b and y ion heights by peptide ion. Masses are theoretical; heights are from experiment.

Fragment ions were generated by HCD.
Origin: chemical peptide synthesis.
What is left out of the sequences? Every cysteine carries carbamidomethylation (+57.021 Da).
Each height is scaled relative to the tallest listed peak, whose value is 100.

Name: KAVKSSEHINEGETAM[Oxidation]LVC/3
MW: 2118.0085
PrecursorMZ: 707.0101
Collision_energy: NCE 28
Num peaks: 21
179.048 100 y1
278.117 30 y2
299.208 3 b3
391.201 3 y3
427.303 2 b4
490.780 1 b9^2
538.236 1 y4
547.801 1 b10^2
612.323 3 b11^2
640.833 1 b12^2
705.355 10 b13^2
730.409 1 b7
755.878 16 b14^2
791.397 58 b15^2
864.915 96 b16^2
867.468 3 b8
921.457 43 b17^2
970.991 17 b18^2
980.552 4 b9
1223.638 1 b11
1409.702 1 b13

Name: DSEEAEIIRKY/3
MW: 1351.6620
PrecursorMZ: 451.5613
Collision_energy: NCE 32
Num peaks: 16
182.081 31 y1
203.066 24 b2
290.184 5 y4^2
310.176 15 y2
346.726 29 y5^2
411.248 17 y6^2
446.766 48 y7^2
466.277 36 y3
511.287 24 y8^2
575.809 11 y9^2
579.361 100 y4
619.325 10 y10^2
692.445 77 y5
821.488 50 y6
892.525 46 y7
1021.568 10 y8

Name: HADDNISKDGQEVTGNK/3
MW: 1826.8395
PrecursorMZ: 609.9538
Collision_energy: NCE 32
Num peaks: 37
147.113 25 y1
209.103 67 b2
261.156 17 y2
277.104 2 b5^2
318.177 33 y3
324.130 12 b3
333.646 3 b6^2
377.162 6 b7^2
419.225 60 y4
439.157 30 b4
498.723 29 b9^2
518.293 26 y5
527.233 8 b10^2
538.273 20 y10^2
553.200 100 b5
581.789 23 y11^2
591.263 9 b11^2
647.336 24 y6
655.784 18 b12^2
666.284 76 b6
695.352 12 y13^2
705.318 9 b13^2
752.866 8 y14^2
753.316 37 b7
755.842 3 b14^2
775.394 8 y7
784.353 7 b15^2
810.379 29 y15^2
832.416 54 y8
841.374 10 b16^2
845.898 38 y16^2
881.411 5 b8
947.443 76 y9
996.438 3 b9
1053.460 2 b10
1075.538 21 y10
1162.570 26 y11

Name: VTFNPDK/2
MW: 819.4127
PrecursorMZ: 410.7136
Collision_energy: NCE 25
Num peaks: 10
147.113 4 y1
201.123 32 b2
310.656 2 y5^2
359.193 43 y3
361.179 4 y6^2
462.235 1 b4
473.235 16 y4
620.304 100 y5
674.314 1 b6
721.352 91 y6

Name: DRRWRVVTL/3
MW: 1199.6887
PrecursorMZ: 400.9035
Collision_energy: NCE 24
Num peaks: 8
132.102 100 y1
214.622 22 b3^2
233.150 31 y2
385.712 8 b5^2
465.288 16 y7^2
484.780 13 b7^2
535.304 34 b8^2
773.467 15 y6

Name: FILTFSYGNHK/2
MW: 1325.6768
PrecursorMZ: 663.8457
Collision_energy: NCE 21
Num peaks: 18
147.113 5 y1
261.160 72 b2
284.172 4 y2
374.244 23 b3
398.215 2 y3
455.236 10 y4
475.292 14 b4
477.227 9 y8^2
533.769 100 y9^2
590.311 15 y10^2
618.299 15 y5
622.360 4 b5
705.331 35 y6
852.400 44 y7
953.448 68 y8
1066.532 86 y9
1179.616 2 y10
1180.579 6 b10

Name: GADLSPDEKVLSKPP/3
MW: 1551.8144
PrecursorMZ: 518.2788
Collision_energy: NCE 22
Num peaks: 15
116.071 15 y1
129.066 21 b2
213.123 25 y2
244.093 27 b3
271.171 2 y5^2
357.177 11 b4
428.250 5 y4
444.209 11 b5
449.274 4 y8^2
541.334 6 y5
555.314 47 y10^2
598.830 100 y11^2
655.372 36 y12^2
712.885 96 y13^2
1012.495 2 b10

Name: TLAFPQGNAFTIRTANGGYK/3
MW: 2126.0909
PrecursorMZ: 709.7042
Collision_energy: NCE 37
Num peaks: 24
147.113 17 y1
215.139 100 b2
286.176 57 b3
310.176 8 y2
367.198 4 y3
424.219 11 y4
433.245 2 b4
538.262 6 y5
540.793 2 y10^2
609.299 2 y6
614.328 3 y11^2
706.868 2 y13^2
735.378 19 y14^2
799.408 17 y15^2
847.934 46 y16^2
866.448 9 y8
921.468 4 y17^2
979.532 5 y9
1080.580 11 y10
1227.648 10 y11
1298.685 7 y12
1412.728 5 y13
1469.750 19 y14
1597.808 4 y15

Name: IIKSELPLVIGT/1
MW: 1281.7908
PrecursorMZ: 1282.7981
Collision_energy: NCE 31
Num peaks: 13
227.175 6 b2
355.270 8 b3
442.302 7 b4
571.345 46 b5
599.376 63 y6
684.429 100 b6
712.460 9 y7
781.482 18 b7
894.566 32 b8
993.634 96 b9
1056.630 7 y10
1106.718 49 b10
1163.740 7 b11

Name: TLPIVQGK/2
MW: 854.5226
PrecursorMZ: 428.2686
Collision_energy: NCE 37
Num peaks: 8
147.113 72 y1
204.134 47 y2
215.139 33 b2
321.203 46 y6^2
332.193 62 y3
431.261 100 y4
544.345 58 y5
641.398 52 y6